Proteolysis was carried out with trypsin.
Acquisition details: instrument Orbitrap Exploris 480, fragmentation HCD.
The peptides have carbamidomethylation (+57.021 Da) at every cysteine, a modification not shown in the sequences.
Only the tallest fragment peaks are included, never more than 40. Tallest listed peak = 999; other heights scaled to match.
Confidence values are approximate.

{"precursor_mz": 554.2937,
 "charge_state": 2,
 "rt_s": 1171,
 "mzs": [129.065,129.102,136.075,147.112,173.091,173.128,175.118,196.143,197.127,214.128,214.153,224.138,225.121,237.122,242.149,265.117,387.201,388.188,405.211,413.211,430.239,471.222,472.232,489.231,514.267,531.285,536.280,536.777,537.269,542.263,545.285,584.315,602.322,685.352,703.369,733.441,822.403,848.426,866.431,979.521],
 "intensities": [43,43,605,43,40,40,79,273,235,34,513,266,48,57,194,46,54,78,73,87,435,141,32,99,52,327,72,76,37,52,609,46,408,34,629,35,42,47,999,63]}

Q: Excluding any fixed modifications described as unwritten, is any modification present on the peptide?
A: No modification to report.

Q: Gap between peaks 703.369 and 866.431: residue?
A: The spacing comes out at 163.062. That corresponds to tyrosine (Y), residue mass 163.063.

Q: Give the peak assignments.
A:
* 175.118 = y1
* 430.239 = y4
* 531.285 = y5
* 602.322 = y6
* 703.369 = y7
* 866.431 = y8
* 979.521 = y9
* 242.149 = b2
* 405.211 = b3
* 413.211 = y4-NH3
* 584.315 = y6-H2O
* 685.352 = y7-H2O
* 848.426 = y8-H2O
* 224.138 = b2-H2O
* 225.121 = b2-NH3
* 387.201 = b3-H2O
* 388.188 = b3-NH3
* 489.231 = b4-NH3
* 214.153 = a2
* 545.285 = precursor-H2O++
* 173.091 = internal-TA
* 237.122 = internal-YT-CO
* 265.117 = internal-YT
* 136.075 = immonium Y

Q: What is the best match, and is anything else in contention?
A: QLYTATPGTR (99%)